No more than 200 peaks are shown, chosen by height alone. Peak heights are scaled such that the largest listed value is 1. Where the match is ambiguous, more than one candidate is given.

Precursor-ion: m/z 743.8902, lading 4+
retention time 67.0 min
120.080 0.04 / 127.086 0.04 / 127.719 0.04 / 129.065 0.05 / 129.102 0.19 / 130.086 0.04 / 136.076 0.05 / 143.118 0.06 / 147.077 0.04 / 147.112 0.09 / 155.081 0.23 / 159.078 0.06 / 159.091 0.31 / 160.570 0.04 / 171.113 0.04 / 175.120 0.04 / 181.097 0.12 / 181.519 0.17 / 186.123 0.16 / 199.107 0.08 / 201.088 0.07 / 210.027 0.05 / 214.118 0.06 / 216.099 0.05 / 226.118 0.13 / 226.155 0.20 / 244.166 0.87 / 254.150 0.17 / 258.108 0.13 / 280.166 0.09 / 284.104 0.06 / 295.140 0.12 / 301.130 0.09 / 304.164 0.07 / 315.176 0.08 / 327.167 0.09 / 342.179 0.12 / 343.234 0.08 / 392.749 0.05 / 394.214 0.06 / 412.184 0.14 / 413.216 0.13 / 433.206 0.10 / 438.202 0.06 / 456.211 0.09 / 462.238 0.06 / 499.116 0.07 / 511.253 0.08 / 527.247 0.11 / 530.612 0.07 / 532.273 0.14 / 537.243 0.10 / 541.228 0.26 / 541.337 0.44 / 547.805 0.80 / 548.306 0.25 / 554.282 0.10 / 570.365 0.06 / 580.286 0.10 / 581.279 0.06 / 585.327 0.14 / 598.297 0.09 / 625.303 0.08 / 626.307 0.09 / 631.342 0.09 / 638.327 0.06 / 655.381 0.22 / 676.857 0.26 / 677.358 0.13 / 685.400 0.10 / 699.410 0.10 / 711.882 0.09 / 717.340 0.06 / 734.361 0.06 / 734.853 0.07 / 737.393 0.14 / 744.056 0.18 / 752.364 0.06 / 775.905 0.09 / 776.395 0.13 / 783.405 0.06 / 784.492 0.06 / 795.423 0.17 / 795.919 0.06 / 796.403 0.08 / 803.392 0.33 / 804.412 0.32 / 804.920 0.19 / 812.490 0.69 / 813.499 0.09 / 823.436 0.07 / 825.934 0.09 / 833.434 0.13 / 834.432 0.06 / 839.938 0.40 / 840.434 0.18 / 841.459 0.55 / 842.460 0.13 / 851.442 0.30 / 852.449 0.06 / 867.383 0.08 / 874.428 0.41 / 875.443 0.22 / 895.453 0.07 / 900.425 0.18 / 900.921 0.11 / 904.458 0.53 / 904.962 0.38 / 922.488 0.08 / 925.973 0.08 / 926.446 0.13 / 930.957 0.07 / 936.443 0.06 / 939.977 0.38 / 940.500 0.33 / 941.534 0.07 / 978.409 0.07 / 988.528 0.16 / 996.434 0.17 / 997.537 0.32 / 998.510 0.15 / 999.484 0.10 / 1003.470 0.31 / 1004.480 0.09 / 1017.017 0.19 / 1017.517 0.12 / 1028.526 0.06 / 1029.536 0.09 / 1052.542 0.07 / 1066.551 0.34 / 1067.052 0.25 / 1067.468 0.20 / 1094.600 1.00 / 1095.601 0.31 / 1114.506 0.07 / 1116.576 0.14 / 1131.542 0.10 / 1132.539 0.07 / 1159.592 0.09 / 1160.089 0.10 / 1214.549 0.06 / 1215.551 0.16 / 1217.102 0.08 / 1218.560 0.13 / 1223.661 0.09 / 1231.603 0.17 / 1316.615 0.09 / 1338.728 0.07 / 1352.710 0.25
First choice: KVKVDEIPQGEEPTGAEAPGVWNPTVPK
Match confidence: 99%
Lower-ranked matches: none
Theoretical neutral mass: 2971.5291 Da
Intensity explained: 54%
Cleavages seen: 19 of 27
Protein: AT hook motif domain-containing protein (TGME49_278750, S8ESJ7)
Residues the ladder does not order: K1-D5, P8-G10, P13-T14, P24-T25
Ions assigned: internal PG-CO 127.086, internal GA 129.065, y1-H2O 129.102, y1-NH3 130.086, y1 147.112, internal PG 155.081, internal TG 159.078, W immonium 159.091, internal PT-CO 171.113, internal PT-H2O 181.097, internal PT 199.107, internal AE 201.088, internal PQ 226.118, y2-H2O 226.155, y2 244.166, internal PGV 254.150, internal GAE 258.108, internal WN 301.130, internal PTGA 327.167, y3 343.234, internal PQGE 412.184, internal PTGAE 456.211, internal PTGAEA 527.247, internal PQGEE 541.228, y5 541.337, b10 2+ 547.805, b10 2+ isotope 548.306, b5 570.365, y6 655.381, b12 2+ 676.857, b12 2+ isotope 677.358, b6 699.410, y14 2+ 711.882, b14 2+ 775.905, a7 784.492, b15-H2O 2+ 795.423, b15-H2O 2+ isotope 795.919, b15 2+ 804.412, b15 2+ isotope 804.920, b7 812.490, b7 isotope 813.499, y7-H2O 823.436, b16 2+ 839.938, b16 2+ isotope 840.434, y7 841.459, y7 isotope 842.460, y17 2+ 875.443, b17-H2O 2+ 895.453, b17 2+ 904.458, b17 2+ isotope 904.962, b18-H2O 2+ 930.957, b18 2+ 939.977, y9 997.537, b20 2+ 1017.017, b20 2+ isotope 1017.517, b21 2+ 1066.551, b21 2+ isotope 1067.052, b22 2+ 1159.592, b22 2+ isotope 1160.089, b11 1223.661, b12 1352.710

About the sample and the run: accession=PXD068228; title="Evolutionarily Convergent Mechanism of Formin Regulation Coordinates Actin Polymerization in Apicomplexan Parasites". The sample was obtained from Toxoplasma gondii ME49. Conditions of this sample: strain: ME49; extract: in-gel tryptic digest. Protease used: trypsin. Spectra from Orbitrap Eclipse.